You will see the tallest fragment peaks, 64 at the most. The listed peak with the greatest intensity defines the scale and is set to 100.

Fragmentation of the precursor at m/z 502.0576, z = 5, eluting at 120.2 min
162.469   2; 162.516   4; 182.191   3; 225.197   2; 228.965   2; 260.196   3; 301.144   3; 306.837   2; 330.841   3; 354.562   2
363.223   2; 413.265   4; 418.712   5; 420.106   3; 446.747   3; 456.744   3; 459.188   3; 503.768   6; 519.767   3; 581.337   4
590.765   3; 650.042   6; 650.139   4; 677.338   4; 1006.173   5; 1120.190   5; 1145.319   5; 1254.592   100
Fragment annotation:
260.196,y_2
519.767,y_9++
1254.592,y_11
677.338,y_12++
446.747,b_8++
503.768,b_9++
Putative peptide: DKLHGVLENFVSEADRDSFSLK
Chance of being right: 90%
Theoretical neutral mass: 2505.2500 Da
Bond coverage: 6 of 21
Precursor neutral mass: 2505.252 Da
Order taken from the database: D1-E8, S12-E13, A14-S20, L21-K22

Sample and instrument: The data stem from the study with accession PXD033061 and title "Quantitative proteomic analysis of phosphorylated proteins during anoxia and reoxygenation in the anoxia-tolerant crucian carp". The sample was prepared from Carassius carassius. Sample details: material: brain; extract: phosphopeptides (TiO2 enrichment). For digestion, trypsin was used. Spectrometer: Q Exactive.